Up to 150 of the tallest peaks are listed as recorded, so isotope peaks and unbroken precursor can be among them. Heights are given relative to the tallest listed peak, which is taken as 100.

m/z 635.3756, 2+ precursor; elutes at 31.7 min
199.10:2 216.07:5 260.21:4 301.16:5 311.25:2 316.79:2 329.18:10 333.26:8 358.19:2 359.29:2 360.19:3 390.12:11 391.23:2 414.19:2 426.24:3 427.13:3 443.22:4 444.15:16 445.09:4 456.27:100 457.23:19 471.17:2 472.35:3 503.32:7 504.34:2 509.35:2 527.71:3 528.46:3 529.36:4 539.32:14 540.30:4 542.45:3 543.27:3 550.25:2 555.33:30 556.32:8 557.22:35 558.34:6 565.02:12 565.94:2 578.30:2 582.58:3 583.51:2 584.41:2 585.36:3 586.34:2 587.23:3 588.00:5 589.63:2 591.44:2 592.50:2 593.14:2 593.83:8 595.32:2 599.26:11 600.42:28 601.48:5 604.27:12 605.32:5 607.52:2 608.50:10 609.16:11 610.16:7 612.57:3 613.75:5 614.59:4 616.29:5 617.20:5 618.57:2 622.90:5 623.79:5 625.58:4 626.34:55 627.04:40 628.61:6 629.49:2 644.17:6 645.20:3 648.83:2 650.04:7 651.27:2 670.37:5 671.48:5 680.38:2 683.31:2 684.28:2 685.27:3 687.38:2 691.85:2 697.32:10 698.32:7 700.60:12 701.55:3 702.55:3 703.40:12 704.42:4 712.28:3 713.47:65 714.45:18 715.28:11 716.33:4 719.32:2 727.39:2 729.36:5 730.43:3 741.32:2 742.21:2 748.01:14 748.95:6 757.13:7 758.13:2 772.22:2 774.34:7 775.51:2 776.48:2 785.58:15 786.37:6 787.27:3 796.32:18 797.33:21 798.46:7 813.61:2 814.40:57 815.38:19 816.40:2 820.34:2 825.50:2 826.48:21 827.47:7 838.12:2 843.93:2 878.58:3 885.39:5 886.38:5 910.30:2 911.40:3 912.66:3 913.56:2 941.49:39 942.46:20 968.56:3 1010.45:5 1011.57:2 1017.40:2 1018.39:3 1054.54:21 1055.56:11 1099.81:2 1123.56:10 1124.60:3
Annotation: 260.21 y2; 359.29 y3; 456.27 y4; 555.33 y5; 713.47 y7; 826.48 y8; 941.49 y9; 1054.54 y10; 216.07 b2; 329.18 b3; 444.15 b4; 557.22 b5; 644.17 b6; 814.40 b8; 911.40 b9; 1010.45 b10; 1123.56 b11; 426.24 b4-H2O; 539.32 b5-H2O; 697.32 b7-H2O; 796.32 b8-H2O; 797.33 b8-NH3; 301.16 a3; 445.09 b4 isotope; 457.23 y4 isotope; 556.32 y5 isotope; 558.34 b5 isotope; 645.20 b6 isotope; 714.45 y7 isotope; 798.46 b8-NH3 isotope; 815.38 b8 isotope; 827.47 y8 isotope; 942.46 y9 isotope; 1011.57 b10 isotope; 1055.56 y10 isotope; 1124.60 b11 isotope
Sequences that fit:
1) NTLDISAVPVLK	99%
Chemical formula: C57H100N14O18; Monoisotopic mass: 1268.7340 Da; Error: +2.1 ppm; Share of listed intensity explained: 52%; Backbone bonds with an ion: 10 of 11; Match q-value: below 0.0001

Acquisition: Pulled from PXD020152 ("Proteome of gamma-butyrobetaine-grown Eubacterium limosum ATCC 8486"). The sample was sourced from Eubacterium limosum. The sample: strain: ATCC 8486; genome: CP019962.1; material: cells; treatment: gamma-butyrobetaine as growth substrate; dose: 50 mM; medium: defined anaerobic low salt medium. The protease here was trypsin. Instrument | Orbitrap Fusion. The fragment scans are low resolution (about ±0.5 m/z).